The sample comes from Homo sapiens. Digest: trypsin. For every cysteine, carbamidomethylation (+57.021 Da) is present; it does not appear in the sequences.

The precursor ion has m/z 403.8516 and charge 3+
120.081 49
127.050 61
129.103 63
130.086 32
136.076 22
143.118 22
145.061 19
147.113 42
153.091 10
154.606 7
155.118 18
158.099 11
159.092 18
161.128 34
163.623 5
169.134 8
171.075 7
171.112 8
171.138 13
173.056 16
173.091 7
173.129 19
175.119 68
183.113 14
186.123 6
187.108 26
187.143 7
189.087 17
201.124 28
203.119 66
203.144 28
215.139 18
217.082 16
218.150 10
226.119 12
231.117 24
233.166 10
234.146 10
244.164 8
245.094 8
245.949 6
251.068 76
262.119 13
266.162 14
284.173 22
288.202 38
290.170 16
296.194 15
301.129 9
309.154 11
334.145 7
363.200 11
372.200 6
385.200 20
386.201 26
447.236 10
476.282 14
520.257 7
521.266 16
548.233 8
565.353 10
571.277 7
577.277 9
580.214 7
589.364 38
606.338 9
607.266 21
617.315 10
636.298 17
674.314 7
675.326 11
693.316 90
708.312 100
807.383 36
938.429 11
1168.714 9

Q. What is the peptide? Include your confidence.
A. GDVMVTCYHK
Confidence: very strong, 99%
Alternatives: nothing close

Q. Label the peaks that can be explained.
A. y1-H2O (129.103) | y1-NH3 (130.086) | imm. Y (136.076) | a2 (145.061) | y1 (147.113) | b2 (173.056) | y2-H2O (266.162) | y2 (284.173) | y3 (447.236) | y4 (607.266) | y5 (708.312) | y6 (807.383) | y7 (938.429)

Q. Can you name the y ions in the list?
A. y1, y2, y3, y4, y5, y6 and y7.

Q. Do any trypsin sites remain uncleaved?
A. Missed cleavages: none.

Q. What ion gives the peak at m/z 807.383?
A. m/z 807.383, ion y6, the last 6 residues (VTCYHK), charge 1+.

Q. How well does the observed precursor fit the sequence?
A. The m/z should be 403.8512 in theory, so the error is +1.0 ppm.